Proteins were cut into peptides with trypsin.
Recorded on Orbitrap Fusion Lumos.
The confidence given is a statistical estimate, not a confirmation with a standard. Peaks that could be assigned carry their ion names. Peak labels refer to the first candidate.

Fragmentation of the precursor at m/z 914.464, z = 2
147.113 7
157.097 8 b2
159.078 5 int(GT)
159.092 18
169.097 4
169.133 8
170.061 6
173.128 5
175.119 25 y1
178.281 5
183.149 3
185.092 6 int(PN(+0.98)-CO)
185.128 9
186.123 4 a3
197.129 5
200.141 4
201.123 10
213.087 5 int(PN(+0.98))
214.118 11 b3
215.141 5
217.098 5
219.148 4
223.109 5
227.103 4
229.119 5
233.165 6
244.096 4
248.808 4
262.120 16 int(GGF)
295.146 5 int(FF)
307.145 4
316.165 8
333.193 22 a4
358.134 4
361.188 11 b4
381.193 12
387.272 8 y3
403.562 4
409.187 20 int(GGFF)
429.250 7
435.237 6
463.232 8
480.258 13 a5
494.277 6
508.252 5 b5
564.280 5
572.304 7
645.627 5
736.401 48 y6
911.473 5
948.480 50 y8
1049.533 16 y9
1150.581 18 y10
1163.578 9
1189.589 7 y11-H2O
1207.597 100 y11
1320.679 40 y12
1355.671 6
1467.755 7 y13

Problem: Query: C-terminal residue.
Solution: Arginine [R].

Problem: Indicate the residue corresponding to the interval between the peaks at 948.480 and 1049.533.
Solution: The difference is 101.053, which corresponds to threonine (T), residue mass 101.048.

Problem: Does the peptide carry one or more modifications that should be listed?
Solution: Affirmative: deamidation on N11.

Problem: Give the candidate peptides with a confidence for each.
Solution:
#1 VGGFFIGTTPN(+0.98)GYELVR [99%]

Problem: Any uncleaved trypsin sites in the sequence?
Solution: No.

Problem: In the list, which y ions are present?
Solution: y1, y3, y6, y8, y9, y10, y11, y12 and y13.

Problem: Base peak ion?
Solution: The peak at m/z 1207.597 comes from y11, that is, the last 11 residues (GTTPNGYELVR), charge 1+.